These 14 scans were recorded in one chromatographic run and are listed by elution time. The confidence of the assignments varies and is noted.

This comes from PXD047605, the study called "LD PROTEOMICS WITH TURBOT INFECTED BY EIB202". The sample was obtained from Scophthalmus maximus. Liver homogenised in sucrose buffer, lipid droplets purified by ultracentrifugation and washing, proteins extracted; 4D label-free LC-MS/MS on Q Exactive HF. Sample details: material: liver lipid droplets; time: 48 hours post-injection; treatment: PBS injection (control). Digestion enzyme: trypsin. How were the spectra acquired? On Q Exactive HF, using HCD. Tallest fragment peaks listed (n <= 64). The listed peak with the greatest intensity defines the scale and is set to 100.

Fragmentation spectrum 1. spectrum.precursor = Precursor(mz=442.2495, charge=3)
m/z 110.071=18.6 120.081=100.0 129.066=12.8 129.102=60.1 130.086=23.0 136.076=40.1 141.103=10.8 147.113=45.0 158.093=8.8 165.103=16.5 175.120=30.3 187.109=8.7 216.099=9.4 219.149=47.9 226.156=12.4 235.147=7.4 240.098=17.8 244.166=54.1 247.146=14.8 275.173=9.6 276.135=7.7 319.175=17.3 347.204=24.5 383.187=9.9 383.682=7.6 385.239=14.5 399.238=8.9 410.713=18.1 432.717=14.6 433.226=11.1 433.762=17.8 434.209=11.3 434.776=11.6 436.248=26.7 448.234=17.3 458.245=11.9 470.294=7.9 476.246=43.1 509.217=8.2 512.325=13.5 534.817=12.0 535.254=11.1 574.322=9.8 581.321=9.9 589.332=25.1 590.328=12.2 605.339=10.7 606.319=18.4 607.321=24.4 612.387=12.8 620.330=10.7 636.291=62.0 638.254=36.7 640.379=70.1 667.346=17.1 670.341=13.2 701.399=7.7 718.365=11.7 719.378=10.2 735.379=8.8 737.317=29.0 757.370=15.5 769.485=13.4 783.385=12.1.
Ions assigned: {"y1": 147.113, "y2": 275.173, "y6": 769.485, "y6^2": 385.239, "y7^2": 434.776, "y8^2": 470.294, "y9^2": 534.817, "y1-18": 129.102, "y1-17": 130.086, "y10-17^2": 590.328, "b2-17": 240.098, "precursor-18^3": 436.248}
Assignment: QQEAVQLRPQK
Conf.: 0.90
Bond coverage: 6 of 10
Stretches of unproven order: Q6-P9

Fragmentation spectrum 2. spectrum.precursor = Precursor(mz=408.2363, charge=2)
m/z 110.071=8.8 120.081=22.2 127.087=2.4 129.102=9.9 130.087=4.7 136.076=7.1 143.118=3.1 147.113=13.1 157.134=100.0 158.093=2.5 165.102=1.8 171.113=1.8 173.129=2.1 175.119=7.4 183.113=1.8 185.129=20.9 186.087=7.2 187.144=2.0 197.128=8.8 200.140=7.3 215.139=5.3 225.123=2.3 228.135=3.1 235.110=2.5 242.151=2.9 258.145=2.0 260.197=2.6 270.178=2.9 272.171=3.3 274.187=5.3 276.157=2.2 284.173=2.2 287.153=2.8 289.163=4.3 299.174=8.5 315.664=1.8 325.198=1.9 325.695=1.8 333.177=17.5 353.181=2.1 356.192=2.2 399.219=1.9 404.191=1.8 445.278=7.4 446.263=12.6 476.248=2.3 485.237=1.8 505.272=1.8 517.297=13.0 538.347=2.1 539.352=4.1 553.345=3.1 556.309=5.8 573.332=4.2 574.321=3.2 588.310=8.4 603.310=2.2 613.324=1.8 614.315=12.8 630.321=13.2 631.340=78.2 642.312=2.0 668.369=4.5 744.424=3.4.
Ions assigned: {"y1": 147.113, "y2": 276.157, "y3": 333.177, "y4": 446.263, "y5": 517.297, "y6": 631.340, "y7": 744.424, "b2": 185.129, "b3": 299.174, "y1-18": 129.102, "y1-17": 130.087, "y2-18": 258.145, "y6-18": 613.324, "y6-17": 614.315, "b4-17": 353.181, "a2": 157.134, "internal-LG-28": 143.118, "internal-NA-28": 158.093, "internal-LG": 171.113, "internal-NA": 186.087, "internal-IN-28": 200.140, "internal-IN": 228.135, "internal-ALG": 242.151, "internal-NALG": 356.192}
Assignment: AINALGEK
Conf.: 0.99
Bond coverage: 7 of 7
Stretches of unproven order: none

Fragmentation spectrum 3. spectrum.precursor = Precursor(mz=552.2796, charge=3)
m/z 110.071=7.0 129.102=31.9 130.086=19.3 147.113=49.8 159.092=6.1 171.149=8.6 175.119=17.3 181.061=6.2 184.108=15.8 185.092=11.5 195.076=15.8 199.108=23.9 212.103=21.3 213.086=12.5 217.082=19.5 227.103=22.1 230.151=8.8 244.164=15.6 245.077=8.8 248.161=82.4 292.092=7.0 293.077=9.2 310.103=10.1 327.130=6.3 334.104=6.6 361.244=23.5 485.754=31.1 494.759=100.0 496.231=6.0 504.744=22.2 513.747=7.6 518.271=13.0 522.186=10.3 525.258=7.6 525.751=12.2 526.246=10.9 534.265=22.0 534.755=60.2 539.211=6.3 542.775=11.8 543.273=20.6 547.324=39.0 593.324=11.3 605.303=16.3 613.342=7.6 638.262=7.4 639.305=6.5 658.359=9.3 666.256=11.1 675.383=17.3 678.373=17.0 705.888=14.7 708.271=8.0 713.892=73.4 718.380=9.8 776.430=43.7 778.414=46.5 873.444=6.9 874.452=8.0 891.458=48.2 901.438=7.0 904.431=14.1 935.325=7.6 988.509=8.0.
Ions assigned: {"y1": 147.113, "y2": 244.164, "y11^2": 613.342, "y13^2": 705.888, "b2": 245.077, "y1-18": 129.102, "y1-17": 130.086, "a2": 217.082}
Assignment: DENAANTEKPLDIPK
Conf.: 0.65
Other possibilities: something unlisted (0.35)
Probable second peptide in the scan: NPDTQWITK, 2+, precursor 551.78. Ions: b2 212.103, y2 248.161, b3 327.130, y3 361.244, y4 547.324, y5 675.383, y6 776.430, y7 891.458, y8 988.509

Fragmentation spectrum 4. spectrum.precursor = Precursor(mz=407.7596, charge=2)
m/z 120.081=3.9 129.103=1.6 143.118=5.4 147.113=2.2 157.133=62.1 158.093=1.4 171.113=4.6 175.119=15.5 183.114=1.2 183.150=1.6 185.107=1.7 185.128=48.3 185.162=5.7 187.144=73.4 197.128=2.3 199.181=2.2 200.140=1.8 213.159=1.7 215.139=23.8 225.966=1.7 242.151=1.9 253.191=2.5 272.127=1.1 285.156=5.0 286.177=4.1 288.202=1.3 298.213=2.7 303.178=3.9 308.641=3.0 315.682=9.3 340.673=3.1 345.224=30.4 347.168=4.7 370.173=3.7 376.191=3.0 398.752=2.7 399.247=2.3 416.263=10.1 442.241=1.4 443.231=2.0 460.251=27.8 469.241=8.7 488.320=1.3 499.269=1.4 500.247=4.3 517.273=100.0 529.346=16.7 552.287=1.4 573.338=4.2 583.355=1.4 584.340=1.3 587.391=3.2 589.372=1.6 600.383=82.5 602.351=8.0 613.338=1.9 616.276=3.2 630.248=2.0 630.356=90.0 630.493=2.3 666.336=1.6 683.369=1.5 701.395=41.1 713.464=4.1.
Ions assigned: {"y1": 175.119, "y2": 303.178, "y3": 416.263, "y4": 529.346, "y5": 600.383, "y6": 713.464, "b2": 215.139, "b3": 286.177, "y1-17": 158.093, "y5-17": 583.355, "b2-18": 197.128, "a2": 187.144, "precursor-18^2": 398.752, "precursor-17^2": 399.247, "internal-LAL": 298.213}
Assignment: TLALIQR
Conf.: 0.95
Bond coverage: 6 of 6
Stretches of unproven order: none

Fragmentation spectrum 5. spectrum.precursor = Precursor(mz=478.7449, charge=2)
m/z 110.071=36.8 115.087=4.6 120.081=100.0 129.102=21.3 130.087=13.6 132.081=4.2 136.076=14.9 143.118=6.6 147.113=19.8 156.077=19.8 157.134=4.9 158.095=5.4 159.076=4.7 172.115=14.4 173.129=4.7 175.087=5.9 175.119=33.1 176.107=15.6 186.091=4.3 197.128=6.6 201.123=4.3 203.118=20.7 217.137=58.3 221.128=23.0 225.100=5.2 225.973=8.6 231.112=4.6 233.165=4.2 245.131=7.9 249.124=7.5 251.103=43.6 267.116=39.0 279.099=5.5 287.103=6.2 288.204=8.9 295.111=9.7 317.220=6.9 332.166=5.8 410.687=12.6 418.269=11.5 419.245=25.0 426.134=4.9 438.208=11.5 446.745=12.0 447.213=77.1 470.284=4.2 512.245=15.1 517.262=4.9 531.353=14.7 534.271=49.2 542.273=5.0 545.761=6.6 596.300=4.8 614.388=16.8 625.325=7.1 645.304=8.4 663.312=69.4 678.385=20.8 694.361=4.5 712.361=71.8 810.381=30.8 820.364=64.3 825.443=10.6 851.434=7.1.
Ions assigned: {"y1": 147.113, "y3": 317.220, "y4": 418.269, "y5": 531.353, "y6": 678.385, "b2": 279.099, "b3": 426.134, "b7": 810.381, "y1-18": 129.102, "y1-17": 130.087, "y4-17^2": 201.123, "y6-64": 614.388, "a2": 251.103, "precursor-64^2": 446.745, "Y immonium": 136.076}
Assignment: DYM(ox)LTGLK
Conf.: 0.60
Other possibilities: something unlisted (0.40)

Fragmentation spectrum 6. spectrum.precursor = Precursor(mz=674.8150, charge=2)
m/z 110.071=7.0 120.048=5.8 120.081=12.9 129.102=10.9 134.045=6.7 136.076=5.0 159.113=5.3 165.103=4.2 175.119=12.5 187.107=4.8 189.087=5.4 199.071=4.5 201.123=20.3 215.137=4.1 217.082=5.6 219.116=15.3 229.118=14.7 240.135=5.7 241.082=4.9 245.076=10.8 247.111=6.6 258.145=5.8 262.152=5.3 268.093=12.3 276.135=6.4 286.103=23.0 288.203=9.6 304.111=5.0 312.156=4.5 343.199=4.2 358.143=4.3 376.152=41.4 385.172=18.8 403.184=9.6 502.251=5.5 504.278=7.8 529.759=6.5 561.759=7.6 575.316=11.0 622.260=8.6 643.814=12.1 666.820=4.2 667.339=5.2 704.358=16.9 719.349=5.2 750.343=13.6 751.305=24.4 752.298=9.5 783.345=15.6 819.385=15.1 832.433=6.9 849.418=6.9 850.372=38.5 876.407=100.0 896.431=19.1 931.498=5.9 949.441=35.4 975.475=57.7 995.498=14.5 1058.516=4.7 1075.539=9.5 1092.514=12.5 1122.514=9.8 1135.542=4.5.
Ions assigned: no ion series assigned
Assignment: no confident match

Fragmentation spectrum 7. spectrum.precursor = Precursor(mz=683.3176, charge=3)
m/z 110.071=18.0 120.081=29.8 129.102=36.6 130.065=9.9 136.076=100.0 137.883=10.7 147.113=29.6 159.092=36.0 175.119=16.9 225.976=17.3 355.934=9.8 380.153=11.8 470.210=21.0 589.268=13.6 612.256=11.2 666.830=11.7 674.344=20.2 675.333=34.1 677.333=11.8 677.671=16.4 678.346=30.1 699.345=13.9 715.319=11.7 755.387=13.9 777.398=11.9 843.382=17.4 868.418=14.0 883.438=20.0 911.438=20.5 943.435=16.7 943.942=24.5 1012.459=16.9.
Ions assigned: no ion series assigned
Assignment: no reliable match

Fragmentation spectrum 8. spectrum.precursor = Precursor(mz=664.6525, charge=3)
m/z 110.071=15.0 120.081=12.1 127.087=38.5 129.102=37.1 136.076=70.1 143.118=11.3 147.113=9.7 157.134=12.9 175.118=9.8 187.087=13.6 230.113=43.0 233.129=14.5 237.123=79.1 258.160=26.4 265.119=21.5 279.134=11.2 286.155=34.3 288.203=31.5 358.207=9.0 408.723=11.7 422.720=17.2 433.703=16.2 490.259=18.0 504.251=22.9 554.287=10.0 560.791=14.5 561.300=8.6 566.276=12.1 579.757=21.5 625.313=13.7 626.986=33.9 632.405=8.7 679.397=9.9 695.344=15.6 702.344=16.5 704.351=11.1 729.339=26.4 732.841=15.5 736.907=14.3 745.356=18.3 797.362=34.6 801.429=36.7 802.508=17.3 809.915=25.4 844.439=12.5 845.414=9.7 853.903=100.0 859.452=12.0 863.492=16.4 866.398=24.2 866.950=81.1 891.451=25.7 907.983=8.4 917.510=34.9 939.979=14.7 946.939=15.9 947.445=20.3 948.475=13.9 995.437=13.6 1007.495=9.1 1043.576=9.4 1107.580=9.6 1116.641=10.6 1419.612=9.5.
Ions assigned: {"y1": 175.118, "y2": 288.203, "y4": 490.259, "y6": 702.344, "y12^2": 732.841, "y13^2": 797.362, "y14^2": 853.903, "y15^2": 946.939, "b2": 286.155, "y4-17^2": 237.123, "a2": 258.160, "F immonium": 120.081, "y15^2 isotope": 947.445}
Assignment: VWLESFRDEQPDSDLR
Conf.: 0.98
Bond coverage: 8 of 15
Stretches of unproven order: S5-Q10, P11-D12, S13-D14

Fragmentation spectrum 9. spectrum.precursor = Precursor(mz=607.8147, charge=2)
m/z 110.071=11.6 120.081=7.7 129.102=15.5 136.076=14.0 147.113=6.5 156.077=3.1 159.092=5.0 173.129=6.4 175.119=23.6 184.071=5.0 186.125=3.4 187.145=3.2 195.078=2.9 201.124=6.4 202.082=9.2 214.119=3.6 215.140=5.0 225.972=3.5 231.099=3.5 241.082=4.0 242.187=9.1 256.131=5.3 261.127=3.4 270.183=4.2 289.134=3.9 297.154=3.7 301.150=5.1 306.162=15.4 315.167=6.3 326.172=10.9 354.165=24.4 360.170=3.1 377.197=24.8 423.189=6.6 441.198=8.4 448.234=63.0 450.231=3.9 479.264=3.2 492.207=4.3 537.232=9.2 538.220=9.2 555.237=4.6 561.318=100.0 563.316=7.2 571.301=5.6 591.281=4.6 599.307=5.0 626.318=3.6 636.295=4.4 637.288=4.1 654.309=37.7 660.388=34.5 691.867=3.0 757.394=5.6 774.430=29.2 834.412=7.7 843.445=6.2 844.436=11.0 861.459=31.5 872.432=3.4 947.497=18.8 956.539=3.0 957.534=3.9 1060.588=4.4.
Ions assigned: no ion series assigned
Assignment: unknown

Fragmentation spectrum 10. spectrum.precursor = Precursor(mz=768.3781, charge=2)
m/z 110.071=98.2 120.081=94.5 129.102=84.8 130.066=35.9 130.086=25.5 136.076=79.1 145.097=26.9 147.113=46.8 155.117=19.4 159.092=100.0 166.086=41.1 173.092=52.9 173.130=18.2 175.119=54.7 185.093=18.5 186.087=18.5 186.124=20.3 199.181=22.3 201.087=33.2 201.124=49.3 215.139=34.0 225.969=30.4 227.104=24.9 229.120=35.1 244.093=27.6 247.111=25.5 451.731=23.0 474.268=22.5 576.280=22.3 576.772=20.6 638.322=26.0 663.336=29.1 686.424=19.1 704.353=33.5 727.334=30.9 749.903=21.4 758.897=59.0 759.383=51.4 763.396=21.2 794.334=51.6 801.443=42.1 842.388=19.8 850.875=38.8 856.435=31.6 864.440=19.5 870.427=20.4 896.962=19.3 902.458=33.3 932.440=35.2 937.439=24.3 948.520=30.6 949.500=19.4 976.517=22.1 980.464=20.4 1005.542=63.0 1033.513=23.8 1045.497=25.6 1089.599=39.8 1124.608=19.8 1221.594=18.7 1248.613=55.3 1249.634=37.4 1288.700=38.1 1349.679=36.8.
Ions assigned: no ion series assigned
Assignment: unidentified

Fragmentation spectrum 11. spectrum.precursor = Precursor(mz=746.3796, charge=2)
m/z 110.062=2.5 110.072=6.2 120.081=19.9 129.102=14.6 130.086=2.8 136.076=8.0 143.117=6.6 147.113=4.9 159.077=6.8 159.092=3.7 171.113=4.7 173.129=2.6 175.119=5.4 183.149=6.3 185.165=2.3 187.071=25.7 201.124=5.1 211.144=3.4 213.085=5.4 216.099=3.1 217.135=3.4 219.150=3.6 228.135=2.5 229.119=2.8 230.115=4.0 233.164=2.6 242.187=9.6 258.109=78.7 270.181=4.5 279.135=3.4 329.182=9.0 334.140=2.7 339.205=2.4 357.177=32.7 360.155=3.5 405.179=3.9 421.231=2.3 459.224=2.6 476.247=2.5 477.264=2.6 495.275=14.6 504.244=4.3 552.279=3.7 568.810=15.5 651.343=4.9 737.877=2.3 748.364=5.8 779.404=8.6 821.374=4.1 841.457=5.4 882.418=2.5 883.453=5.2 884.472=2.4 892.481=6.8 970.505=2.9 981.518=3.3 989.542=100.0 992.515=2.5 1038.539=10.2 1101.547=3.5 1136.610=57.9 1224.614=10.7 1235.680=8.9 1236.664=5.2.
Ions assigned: no ion series assigned
Assignment: no confident match
Some peaks fit a peptide that may have been co-isolated: DAAVFPIQVEFTR, 2+, precursor 746.89. Ions: y1 175.119, b2 187.071, b3 258.109, b4 357.177, b5 504.244, y4 552.279, y5 651.343, y6 779.404, y8 989.542, y9 1136.610, y10 1235.680

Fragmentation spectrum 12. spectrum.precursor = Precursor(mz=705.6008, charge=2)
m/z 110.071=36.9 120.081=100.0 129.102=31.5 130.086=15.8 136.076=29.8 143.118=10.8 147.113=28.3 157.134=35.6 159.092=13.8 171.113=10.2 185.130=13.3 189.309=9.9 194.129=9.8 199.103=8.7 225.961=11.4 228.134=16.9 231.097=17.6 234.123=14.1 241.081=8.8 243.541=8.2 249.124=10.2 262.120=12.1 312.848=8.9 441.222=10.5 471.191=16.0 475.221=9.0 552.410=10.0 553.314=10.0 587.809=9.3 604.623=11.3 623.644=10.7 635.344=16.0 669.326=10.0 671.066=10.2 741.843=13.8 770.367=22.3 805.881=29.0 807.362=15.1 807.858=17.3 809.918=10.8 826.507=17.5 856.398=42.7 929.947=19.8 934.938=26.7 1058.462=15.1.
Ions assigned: no ion series assigned
Assignment: not identified

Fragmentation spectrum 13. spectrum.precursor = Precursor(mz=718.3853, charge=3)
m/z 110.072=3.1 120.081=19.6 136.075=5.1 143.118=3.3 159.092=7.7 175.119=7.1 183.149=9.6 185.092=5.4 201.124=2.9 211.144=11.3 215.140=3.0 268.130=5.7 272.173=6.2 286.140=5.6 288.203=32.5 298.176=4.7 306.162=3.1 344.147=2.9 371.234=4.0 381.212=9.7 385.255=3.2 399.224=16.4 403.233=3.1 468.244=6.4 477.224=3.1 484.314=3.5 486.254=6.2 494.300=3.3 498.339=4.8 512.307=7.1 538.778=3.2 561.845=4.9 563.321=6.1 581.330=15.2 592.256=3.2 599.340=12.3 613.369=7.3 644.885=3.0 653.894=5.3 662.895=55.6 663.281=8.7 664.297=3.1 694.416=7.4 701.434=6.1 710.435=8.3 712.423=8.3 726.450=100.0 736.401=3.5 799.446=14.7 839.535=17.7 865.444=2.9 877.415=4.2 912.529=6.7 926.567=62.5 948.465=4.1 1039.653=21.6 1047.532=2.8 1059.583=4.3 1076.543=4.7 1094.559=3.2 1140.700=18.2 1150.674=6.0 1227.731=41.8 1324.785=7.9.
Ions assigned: no ion series assigned
Assignment: no confident match

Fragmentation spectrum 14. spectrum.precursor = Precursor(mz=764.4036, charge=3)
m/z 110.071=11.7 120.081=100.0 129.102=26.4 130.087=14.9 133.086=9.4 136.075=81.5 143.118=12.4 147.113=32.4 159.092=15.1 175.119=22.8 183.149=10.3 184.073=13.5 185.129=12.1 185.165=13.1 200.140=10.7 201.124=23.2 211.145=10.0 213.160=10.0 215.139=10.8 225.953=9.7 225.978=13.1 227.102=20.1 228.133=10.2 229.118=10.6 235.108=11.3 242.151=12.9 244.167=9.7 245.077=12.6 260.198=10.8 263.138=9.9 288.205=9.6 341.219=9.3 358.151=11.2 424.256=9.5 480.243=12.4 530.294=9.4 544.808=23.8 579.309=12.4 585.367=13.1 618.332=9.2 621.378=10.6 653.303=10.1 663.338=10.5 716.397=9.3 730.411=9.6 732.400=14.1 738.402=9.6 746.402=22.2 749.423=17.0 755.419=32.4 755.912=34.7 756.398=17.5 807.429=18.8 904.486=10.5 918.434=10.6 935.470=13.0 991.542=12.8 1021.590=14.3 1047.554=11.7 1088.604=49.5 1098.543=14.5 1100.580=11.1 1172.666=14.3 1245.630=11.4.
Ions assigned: {"y1": 147.113, "y4": 480.243, "y5": 579.309, "y7": 807.429, "y8": 935.470, "y9": 1098.543, "y10": 1245.630, "b2": 228.133, "b3": 341.219, "y1-18": 129.102, "y1-17": 130.087, "a2": 200.140, "F immonium": 120.081, "Y immonium": 136.075}
Assignment: QVLQVLTTYFYQDIVDAFK
Conf.: 0.98
Bond coverage: 9 of 18
Stretches of unproven order: Q1-V2, Q4-Y9, D13-I14, D16-F18